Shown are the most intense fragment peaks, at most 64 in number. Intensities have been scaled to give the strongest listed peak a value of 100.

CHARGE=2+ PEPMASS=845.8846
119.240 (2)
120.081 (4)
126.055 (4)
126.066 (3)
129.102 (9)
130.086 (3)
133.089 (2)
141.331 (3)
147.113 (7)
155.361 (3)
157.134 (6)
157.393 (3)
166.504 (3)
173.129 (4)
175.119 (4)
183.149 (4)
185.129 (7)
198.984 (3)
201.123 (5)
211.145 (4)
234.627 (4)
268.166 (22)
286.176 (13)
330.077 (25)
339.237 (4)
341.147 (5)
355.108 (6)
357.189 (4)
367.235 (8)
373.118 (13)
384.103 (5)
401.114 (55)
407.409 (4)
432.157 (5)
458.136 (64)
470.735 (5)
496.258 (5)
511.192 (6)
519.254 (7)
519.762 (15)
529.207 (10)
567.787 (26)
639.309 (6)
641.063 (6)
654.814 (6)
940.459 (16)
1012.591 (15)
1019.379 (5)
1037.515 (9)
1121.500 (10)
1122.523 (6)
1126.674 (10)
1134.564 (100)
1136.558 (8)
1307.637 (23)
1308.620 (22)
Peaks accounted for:
* 147.113 = y1
* 496.258 = y3
* 940.459 = y7
* 470.735 = y7^2
* 1037.515 = y8
* 1134.564 = y9
* 567.787 = y9^2
* 330.077 = b3
* 401.114 = b4
* 458.136 = b5
* 129.102 = y1-18
* 130.086 = y1-17
* 373.118 = a4
* 120.081 = Imm-F
Leading candidate: C(pyrocam)EGAGVPPPAFEWYK
Match probability: 0.70
Measured neutral mass: 1689.755 Da

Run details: Sample from Mus musculus. Sample conditions: material: brain tryptic digest; dose: 100 ng peptide injected. Digested with trypsin. Instrument: Q Exactive, HCD.